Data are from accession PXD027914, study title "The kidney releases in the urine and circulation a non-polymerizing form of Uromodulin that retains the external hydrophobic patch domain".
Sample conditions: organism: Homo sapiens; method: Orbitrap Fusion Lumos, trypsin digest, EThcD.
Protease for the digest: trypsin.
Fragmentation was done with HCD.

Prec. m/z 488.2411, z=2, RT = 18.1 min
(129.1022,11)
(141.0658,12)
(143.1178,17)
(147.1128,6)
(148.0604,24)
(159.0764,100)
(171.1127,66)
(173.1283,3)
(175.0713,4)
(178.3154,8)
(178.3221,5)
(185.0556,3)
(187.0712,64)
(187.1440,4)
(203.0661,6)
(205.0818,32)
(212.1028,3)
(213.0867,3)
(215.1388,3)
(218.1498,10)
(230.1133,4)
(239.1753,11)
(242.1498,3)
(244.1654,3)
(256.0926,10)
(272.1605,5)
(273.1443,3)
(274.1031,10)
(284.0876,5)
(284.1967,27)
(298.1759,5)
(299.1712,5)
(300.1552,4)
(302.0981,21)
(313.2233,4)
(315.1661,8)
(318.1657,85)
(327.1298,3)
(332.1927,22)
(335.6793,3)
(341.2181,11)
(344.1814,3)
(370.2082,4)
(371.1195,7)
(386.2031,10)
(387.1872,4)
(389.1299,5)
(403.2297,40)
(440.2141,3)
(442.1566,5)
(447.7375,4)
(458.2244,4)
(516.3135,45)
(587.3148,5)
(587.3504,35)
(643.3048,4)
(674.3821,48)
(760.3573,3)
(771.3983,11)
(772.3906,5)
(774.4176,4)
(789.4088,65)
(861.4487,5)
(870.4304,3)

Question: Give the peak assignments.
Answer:
129.1022	y1-H2O
147.1128	y1
159.0764	a2
175.0713	int DS-CO
185.0556	int DS-H2O
187.0712	b2
203.0661	int DS
218.1498	y2
272.1605	int SAL
274.1031	a3
284.0876	b3-H2O
299.1712	int LAN
302.0981	b3
315.1661	y3-NH3
332.1927	y3
370.2082	int ALAN
371.1195	b4-H2O
386.2031	y4-NH3
387.1872	int DSAL
389.1299	b4
403.2297	y4
442.1566	b5-H2O
516.3135	y5
587.3504	y6
674.3821	y7
771.3983	y8-H2O
772.3906	y8-NH3
789.4088	y8

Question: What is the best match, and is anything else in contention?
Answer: DADSALANAK
Confidence: confident

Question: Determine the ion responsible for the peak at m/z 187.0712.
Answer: m/z 187.0712 is b2: the first 2 residues (DA), charge 1+.

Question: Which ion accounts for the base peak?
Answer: At m/z 159.0764: a2, corresponding to the first 2 residues (DA), charge 1+, minus CO.